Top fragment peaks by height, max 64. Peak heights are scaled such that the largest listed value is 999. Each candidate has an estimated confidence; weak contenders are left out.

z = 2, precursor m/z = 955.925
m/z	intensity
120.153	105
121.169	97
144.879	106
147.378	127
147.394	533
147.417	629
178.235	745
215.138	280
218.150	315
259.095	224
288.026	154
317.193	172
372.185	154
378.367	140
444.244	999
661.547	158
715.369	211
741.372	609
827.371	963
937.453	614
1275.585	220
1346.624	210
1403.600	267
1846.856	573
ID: EIEEAM[Oxidation]NTFDRDPEAK
Posterior probability: 60%
Neutral mass: 1909.835 Da
Fragment matches:
120.153	105	none
121.169	97	none
144.879	106	none
147.378	127	none
147.394	533	none
147.417	629	none
178.235	745	none
215.138	280	a2
218.150	315	y2
259.095	224	none
288.026	154	none
317.193	172	none
372.185	154	none
378.367	140	none
444.244	999	y4
661.547	158	none
715.369	211	y6
741.372	609	none
827.371	963	none
937.453	614	none
1275.585	220	none
1346.624	210	none
1403.600	267	b12-CH4SO
1846.856	573	none

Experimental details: The study covers Spodoptera frugiperda and Trichoplusia ni. Conditions of this sample: strain: High Five; material: cells; extract: tryptic peptides, high pH reversed-phase prefractionated; method: MaxQuant Andromeda peak list, HCD FTMS. The protease used was trypsin. Fragment m/z values are singly charged equivalents where a charge could be assigned, and as recorded otherwise.